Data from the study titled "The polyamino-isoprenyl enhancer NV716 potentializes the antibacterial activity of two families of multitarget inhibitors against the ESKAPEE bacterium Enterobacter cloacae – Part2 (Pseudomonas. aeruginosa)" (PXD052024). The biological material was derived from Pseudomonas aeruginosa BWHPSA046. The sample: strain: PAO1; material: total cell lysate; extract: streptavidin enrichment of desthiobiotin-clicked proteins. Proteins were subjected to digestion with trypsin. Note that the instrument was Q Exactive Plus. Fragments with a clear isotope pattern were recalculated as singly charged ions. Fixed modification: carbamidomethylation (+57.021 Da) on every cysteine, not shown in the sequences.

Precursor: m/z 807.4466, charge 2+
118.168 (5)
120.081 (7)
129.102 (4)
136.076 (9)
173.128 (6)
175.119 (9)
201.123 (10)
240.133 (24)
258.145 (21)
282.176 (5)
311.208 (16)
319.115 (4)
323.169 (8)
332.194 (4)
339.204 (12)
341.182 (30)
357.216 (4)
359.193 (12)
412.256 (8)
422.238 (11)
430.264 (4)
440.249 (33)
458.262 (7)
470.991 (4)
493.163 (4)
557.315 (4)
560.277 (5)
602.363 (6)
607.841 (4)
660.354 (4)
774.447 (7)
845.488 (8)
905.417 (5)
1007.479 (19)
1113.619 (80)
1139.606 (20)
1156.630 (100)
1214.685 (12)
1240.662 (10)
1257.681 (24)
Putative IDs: {"VGTVTPDVATAVK(carb)NAK": 0.40}
Measured neutral mass: 1612.879 Da
Fragment matches:
- 1156.630: y11
- 440.249: b5-H2O
- 1257.681: y12
- 240.133: b3-H2O
- 258.145: b3
- 1139.606: y11-NH3
- 339.204: b4-H2O
- 359.193: internal GTVT
- 201.123: y2-NH3
- 1240.662: y12-NH3
- 845.488: y8
- 774.447: y7
- 458.262: b5
- 602.363: y5
- 332.194: y3
- 357.216: b4
- 129.102: a2
- 430.264: a5